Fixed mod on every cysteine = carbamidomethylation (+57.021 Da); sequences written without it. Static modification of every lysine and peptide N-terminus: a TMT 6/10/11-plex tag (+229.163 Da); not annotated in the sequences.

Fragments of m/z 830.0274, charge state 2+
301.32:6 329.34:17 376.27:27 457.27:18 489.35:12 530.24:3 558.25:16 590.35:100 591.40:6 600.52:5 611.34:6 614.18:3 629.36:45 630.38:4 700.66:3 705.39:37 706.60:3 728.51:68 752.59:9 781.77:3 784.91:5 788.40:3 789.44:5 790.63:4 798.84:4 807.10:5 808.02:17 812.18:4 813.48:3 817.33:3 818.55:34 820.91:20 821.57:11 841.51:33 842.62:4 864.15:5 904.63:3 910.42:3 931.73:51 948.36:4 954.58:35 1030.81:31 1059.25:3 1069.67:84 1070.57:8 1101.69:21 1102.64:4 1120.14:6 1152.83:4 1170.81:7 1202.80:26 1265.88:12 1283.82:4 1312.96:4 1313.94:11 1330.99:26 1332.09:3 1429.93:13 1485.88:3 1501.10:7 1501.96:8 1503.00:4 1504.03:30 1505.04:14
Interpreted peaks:
a1: 301.32
b1: 329.34
y1: 376.27
b2: 457.27
y2: 489.35
b3: 558.25
y3: 590.35
y3+i: 591.40
b4-18: 611.34
b4: 629.36
b4+i: 630.38
y4: 705.39
b5: 728.51
a6: 813.48
y5: 818.55
precursor-18(2+): 820.91
b6: 841.51
b6+i: 842.62
y6: 931.73
b7: 954.58
y7: 1030.81
b8: 1069.67
b8+i: 1070.57
y8: 1101.69
y8+i: 1102.64
b9: 1170.81
y9: 1202.80
b10-18: 1265.88
b10: 1283.82
y10: 1330.99
y10+i: 1332.09
Proposed sequence: VQTAVLIDTLK
ID confidence: 0.99
Elemental formula: C70[13C]8H137N15[15N]2O21; Calculated mass: 1658.0384 Da; Error: +1.1 ppm; Matched intensity: 78%; Organism: Paratrimastix pyriformis; Precursor neutral mass: 1658.040 Da; Order not shown by the fragments: none

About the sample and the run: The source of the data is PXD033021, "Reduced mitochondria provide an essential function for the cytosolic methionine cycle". Species sampled: Paratrimastix pyriformis. Sample details: material: cells; tmt channels: differential centrifugation subcellular fractions (LOPIT). Digestion protease: trypsin. Tandem mass spectra were obtained on Orbitrap Fusion by means of CID fragmentation. Low-resolution MS/MS; allow 0.5 m/z on fragment masses.